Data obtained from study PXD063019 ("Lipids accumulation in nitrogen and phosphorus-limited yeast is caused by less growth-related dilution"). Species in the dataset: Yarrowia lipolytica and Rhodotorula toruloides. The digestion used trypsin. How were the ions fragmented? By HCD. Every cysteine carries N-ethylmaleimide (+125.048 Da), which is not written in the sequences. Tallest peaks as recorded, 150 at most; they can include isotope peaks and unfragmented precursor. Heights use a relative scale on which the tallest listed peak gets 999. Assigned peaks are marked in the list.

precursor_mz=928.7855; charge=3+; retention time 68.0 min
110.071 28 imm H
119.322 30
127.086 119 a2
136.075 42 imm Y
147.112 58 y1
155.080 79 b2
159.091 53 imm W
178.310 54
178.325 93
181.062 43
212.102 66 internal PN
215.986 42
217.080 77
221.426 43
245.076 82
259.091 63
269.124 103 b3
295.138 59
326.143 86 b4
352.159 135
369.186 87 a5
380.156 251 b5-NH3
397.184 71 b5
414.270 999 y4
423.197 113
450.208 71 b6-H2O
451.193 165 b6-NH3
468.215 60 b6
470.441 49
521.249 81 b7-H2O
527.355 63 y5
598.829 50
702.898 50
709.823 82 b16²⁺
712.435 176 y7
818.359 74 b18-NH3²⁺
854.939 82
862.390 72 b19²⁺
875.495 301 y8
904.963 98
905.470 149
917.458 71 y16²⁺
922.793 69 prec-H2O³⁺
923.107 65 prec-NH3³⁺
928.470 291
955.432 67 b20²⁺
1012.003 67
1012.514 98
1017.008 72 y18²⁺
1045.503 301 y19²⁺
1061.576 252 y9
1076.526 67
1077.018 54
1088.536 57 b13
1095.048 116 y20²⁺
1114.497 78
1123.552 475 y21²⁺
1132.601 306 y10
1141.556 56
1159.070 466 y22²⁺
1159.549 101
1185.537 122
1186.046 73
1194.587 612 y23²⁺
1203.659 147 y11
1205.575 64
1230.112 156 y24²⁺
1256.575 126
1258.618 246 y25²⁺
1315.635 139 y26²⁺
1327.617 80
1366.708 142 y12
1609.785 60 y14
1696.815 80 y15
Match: GPNGAAAGVGAQHSQDYAAWYGQIPGLK (confidence 99%)
PTMs: none
Chemical formula: C124H182N36O38
Theoretical neutral mass: 2783.3416 Da
Mass error: -2.5 ppm
Intensity explained: 73%
Backbone bonds with an ion: 21 of 27
Measured neutral mass: 2783.335 Da